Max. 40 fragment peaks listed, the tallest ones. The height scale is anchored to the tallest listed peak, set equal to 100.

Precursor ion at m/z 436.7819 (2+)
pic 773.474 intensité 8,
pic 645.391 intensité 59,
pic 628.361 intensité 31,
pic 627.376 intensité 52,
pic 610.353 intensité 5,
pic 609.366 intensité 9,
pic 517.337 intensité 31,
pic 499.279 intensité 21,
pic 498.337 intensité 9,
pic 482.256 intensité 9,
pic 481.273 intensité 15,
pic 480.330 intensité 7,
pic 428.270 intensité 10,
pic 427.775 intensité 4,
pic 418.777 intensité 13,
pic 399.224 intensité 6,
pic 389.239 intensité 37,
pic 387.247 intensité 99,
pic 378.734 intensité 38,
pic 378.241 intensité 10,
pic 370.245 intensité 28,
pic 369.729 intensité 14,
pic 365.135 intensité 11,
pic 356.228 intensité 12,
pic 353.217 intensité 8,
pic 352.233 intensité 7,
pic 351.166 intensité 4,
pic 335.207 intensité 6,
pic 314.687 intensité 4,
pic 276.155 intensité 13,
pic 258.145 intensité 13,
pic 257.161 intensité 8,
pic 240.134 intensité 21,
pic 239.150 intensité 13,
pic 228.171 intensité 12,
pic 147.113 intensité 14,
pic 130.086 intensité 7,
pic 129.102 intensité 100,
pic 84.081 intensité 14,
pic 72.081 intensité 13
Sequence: VKQKLEK
Assignment confidence: high, 99%
Molecular formula: C39H73N11O11
Theoretical neutral mass: 871.5491 Da
Mass error: +0.2 ppm
Share of listed intensity explained: 77%
Backbone bonds with an ion: 6 of 6
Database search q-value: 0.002
Neutral mass: 871.549 Da
Order taken from the database: none
Explained peaks:
72.081 → Imm-V
84.081 → Imm-K-NH3
129.102 → y1-H2O+
130.086 → y1-NH3+
147.113 → y1+
228.171 → b2+
257.161 → int(KQ)
258.145 → y2-H2O+
276.155 → y2+
314.687 → y5-NH3++
356.228 → b3+
370.245 → int(QKL)
378.241 → y6-H2O++
378.734 → y6-NH3++
387.247 → y6++
389.239 → y3+
427.775 → parent-H2O++
428.270 → parent-NH3++
498.337 → int(KQKL)
517.337 → y4+
627.376 → y5-H2O+
628.361 → y5-NH3+
645.391 → y5+

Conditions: Sample organism: Mus musculus. This study follows the proteome of the mouse mandible (dentary) through post-mortem time to see which cellular pathways persist or change after death. Dentaries from adult male mice kept at 21 °C after death were collected at 1, 3, 6, 24, 96, 168 and 720 h post-mortem, with three or four dentaries per time point, and compared by label-free spectral counting. Sample details: strain: CBB6F1; material: mandible (dentary); genotype: wild type; treatment: post-mortem at 21 °C; time: 24 h post-mortem. Protein cleavage by trypsin. The spectra were recorded on Q Exactive.